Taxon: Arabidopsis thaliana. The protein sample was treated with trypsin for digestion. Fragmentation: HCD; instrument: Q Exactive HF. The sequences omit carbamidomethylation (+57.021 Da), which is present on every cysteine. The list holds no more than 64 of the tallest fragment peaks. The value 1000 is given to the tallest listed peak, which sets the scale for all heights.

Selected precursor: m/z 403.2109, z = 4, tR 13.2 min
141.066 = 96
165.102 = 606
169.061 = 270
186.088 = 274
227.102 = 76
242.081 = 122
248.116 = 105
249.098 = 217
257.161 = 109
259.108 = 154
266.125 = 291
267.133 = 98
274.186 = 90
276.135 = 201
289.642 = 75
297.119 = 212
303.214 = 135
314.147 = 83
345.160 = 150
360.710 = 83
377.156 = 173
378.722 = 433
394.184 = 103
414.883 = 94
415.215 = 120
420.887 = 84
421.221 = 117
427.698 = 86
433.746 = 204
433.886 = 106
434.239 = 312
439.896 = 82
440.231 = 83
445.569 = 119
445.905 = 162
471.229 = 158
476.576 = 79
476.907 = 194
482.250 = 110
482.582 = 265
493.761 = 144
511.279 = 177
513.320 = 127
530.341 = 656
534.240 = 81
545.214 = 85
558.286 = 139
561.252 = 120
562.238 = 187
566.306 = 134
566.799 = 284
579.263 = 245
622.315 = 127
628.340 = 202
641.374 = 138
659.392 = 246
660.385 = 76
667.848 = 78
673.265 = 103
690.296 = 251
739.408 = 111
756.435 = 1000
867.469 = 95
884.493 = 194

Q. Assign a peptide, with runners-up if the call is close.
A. FQGQQHQPEQVRK, 0.99

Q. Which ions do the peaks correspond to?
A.
303.214: y_2
530.341: y_4
756.435: y_6
378.722: y_6²⁺
884.493: y_7
511.279: y_8²⁺
667.848: y_11²⁺
445.569: y_11³⁺
276.135: b_2
427.698: b_7²⁺
257.161: y_4-NH3²⁺
641.374: y_5-H2O
739.408: y_6-NH3
867.469: y_7-NH3
433.746: y_7-H2O²⁺
434.239: y_7-NH3²⁺
566.306: y_9-H2O²⁺
566.799: y_9-NH3²⁺
259.108: b_2-NH3
186.088: int(QG)
227.102: int(PE)
266.125: int(QH)
314.147: int(QGQ)
394.184: int(QQH)
445.905: y_11³⁺ isotope

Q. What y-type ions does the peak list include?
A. y2, y4, y6, y7, y8 and y11.

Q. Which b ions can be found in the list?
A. b2 and b7.